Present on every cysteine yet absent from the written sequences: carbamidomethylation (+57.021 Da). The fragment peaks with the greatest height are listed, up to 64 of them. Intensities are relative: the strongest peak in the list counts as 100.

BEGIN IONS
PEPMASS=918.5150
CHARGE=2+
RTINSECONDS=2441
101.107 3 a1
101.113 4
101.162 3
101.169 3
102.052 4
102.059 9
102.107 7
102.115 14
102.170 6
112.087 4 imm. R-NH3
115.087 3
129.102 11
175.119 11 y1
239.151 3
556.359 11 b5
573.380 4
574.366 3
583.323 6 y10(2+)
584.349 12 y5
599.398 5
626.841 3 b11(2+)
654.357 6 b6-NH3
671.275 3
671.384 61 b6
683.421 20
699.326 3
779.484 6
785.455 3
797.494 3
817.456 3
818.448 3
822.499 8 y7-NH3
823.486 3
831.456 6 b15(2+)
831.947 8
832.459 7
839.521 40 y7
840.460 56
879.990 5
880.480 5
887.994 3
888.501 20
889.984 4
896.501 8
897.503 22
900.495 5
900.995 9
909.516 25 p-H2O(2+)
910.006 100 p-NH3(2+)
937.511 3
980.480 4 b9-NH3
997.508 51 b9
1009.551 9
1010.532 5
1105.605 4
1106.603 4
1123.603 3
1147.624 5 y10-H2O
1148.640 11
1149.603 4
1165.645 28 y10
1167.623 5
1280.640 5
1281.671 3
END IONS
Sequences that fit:
1. KLTGRDPNDVRPIQAR (0.90)
Mods: none; Molecular formula: C77H134N28O24; Calculated mass: 1835.0126 Da; Bonds covered: 5 of 15; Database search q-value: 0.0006; Protein match: Pinin (PNN, Q9H307); Protein positions: 28-43; Precursor neutral mass: 1835.015 Da

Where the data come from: Species listed for the study: Escherichia coli and Homo sapiens. Enzymatic digestion was performed using trypsin. Fragmentation method: HCD.